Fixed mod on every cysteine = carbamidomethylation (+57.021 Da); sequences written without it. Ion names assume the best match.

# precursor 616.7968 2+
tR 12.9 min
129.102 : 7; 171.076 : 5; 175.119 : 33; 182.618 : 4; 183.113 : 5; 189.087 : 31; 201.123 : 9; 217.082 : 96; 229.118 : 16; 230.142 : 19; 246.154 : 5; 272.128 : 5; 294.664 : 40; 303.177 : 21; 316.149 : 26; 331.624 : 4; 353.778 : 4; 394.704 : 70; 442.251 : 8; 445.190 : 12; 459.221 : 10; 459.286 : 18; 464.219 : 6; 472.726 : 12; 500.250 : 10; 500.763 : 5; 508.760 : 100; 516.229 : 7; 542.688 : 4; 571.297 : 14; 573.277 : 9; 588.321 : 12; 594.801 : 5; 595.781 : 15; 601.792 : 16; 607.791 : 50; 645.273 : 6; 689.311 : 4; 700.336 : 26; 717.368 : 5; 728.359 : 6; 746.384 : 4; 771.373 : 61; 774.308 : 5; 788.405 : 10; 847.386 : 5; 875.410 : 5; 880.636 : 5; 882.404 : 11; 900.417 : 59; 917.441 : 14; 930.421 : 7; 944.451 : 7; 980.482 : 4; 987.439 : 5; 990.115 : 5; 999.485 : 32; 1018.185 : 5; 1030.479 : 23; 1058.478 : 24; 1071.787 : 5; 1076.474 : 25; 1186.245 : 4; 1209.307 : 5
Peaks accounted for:
175.119  y1+
189.087  a2+
201.123  int EV-CO
217.082  b2+
229.118  int EV
246.154  y2+
294.664  y5++
303.177  y3+
316.149  b3+
394.704  y7++
442.251  y4-NH3+
445.190  b4+
459.221  y8++
459.286  y4+
500.250  y9-NH3++
508.760  y9++
516.229  b5+
571.297  y5-NH3+
573.277  y10++
588.321  y5+
607.791  parent-H2O++
645.273  b6+
700.336  y6-NH3+
717.368  y6+
771.373  y7-NH3+
774.308  b7+
788.405  y7+
900.417  y8-NH3+
917.441  y8+
930.421  b8+
987.439  b9+
999.485  y9-NH3+
1030.479  a10+
1058.478  b10+
Putative peptide: SEVEAEERGAR (prob. 99%)
Modified residues: none; Molecular formula: C48H81N17O21; Error: -0.2 ppm; Intensity explained: 80%; Cleavages seen: 10 of 10; Observed mass: 1231.579 Da; Stretches of unproven order: none

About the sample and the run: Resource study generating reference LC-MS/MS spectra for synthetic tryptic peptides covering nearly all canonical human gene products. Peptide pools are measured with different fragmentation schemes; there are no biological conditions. Sample conditions: run type: standard. Precursors were fragmented using HCD. These are synthetic peptides, not a digest.